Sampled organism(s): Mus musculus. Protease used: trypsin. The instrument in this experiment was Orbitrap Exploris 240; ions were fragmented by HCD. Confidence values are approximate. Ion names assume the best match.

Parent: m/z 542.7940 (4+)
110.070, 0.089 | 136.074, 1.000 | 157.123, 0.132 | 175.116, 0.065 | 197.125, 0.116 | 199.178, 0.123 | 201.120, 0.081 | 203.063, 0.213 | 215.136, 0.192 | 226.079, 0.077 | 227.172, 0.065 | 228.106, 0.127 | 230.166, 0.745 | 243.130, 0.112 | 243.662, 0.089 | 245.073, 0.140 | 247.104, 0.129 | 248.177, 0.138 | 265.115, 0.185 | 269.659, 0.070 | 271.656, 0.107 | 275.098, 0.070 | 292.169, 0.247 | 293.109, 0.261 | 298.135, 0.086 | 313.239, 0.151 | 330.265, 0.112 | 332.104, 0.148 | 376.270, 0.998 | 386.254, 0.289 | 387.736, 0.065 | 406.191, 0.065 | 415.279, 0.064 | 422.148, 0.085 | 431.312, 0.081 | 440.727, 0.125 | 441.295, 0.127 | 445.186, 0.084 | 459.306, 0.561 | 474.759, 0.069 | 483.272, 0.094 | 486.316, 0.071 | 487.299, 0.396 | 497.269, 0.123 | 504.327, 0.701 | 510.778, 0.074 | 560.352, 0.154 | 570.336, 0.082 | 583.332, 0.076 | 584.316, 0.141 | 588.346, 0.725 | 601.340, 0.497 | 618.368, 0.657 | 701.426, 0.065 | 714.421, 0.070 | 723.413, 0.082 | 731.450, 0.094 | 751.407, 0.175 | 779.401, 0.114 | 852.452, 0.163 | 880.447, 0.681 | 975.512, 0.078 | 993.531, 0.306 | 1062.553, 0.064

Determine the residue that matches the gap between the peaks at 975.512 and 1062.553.
The separation is 87.041, consistent with serine (S) at residue mass 87.032.

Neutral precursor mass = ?
Computed: 2167.147 Da. Method: (m/z − 1.00728) × 4.

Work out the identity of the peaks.
mz,ion
136.074,Imm-Y
199.178,int LL-CO
201.120,int LS
203.063,int SD
215.136,int EL-CO
227.172,int LL
230.166,whole tag
243.130,int EL
245.073,int DE
265.115,int EY-CO
275.098,int EY-H2O
293.109,int EY
332.104,int SDE
376.270,y1
406.191,int YEL
422.148,int EYE
431.312,a2
440.727,b5(2+)
441.295,b2-H2O
445.186,int LSDE
459.306,b2
486.316,y2-H2O
487.299,y2-NH3
497.269,b6(2+)
504.327,y2
560.352,a3
570.336,b3-H2O
588.346,b3
601.340,y3-NH3
618.368,y3
714.421,y4-NH3
723.413,a4
731.450,y4
751.407,b4
779.401,int K[TMT6plex]EYE
852.452,a5
880.447,b5
975.512,y6
993.531,b6
1062.553,y7

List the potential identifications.
TK[TMT6plex]EYELLSDELNQK[TMT6plex]
Conf.: 0.99

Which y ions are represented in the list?
y1, y2, y3, y4, y6 and y7.